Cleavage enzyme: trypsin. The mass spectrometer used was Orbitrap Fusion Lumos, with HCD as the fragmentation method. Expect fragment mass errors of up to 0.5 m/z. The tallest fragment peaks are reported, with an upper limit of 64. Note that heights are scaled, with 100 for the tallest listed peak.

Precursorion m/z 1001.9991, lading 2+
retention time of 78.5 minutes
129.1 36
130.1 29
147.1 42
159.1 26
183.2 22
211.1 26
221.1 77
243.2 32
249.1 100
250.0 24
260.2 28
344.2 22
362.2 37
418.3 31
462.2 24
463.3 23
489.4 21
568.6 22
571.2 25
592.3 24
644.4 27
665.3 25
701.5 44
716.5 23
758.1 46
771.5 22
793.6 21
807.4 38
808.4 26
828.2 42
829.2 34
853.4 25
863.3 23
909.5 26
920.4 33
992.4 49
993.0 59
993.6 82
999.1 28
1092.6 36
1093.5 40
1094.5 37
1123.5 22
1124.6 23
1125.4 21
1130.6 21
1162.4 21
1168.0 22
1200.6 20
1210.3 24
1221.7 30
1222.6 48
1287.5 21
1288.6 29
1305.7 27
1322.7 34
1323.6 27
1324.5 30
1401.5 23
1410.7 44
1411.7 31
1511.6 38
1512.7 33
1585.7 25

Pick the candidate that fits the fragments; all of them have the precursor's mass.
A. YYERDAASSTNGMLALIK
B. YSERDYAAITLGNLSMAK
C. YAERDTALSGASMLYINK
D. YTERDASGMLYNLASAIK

YTERDASGMLYNLASAIK (D). b and y ions with a match: 3 for A, 3 for B, 5 for C and 17 for D.

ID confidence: 99%
Fragment ions: y1 147.1; y2 260.2; y4 418.3; y5 489.4; y7 716.5; y9 992.4; y10 1123.5; y17²⁺ 920.4; b5 665.3; b10 1124.6; b11 1287.5; b11²⁺ 644.4; b12 1401.5; b12²⁺ 701.5; b13²⁺ 758.1; b14 1585.7; b14²⁺ 793.6; y1-H2O 129.1; b8-NH3 863.3; p-H2O²⁺ 993.0; b10+i 1125.4